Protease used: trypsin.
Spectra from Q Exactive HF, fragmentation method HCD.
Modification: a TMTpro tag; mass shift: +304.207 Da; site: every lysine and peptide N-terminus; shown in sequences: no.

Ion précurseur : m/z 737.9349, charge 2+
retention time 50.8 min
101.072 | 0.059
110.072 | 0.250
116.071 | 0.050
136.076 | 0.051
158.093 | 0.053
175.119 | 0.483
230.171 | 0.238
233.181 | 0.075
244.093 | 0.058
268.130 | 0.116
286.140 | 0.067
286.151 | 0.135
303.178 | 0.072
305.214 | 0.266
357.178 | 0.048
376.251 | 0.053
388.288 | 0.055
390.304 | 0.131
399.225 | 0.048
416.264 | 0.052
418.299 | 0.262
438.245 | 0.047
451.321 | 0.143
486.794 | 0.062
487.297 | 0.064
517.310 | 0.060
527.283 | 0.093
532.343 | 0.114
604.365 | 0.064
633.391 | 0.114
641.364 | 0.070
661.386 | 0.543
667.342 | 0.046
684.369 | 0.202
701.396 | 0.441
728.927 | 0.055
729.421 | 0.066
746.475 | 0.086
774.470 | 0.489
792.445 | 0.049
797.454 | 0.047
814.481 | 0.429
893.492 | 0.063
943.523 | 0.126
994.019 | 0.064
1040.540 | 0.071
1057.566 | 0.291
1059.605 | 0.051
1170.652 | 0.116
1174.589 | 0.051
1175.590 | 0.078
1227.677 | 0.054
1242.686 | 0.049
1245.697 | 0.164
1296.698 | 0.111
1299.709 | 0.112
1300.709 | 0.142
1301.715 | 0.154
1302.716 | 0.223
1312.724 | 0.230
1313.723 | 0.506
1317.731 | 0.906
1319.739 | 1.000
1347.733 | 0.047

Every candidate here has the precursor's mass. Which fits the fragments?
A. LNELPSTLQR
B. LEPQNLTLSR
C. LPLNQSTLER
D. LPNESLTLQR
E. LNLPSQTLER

Option A. The matched b and y ions number 13 for A, 3 for B, 3 for C, 7 for D and 5 for E.

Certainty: very high, 99%
Peak identities: 661.39 b3 | 774.47 b4 | 175.12 y1 | 701.40 y6 | 814.48 y7 | 1057.57 y9 | 305.21 cleaved tag | 418.30 b1 | 684.37 y6-NH3 | 286.15 y2-NH3 | 390.30 a1 | 943.52 y8 | 268.13 int. PST-H2O | 532.34 b2 | 633.39 a3 | 527.28 int. PSTLQ | 746.48 a4 | 303.18 y2 | 1040.54 y9-NH3 | 286.14 int. PST | 729.42 p-NH3 2+ | 517.31 y4 | 101.07 immonium Q | 244.09 int. NE | 728.93 p-H2O 2+ | 158.09 y1-NH3 | 416.26 y3 | 1059.61 b7 | 399.23 int. LPST | 357.18 int. NEL | 797.45 y7-NH3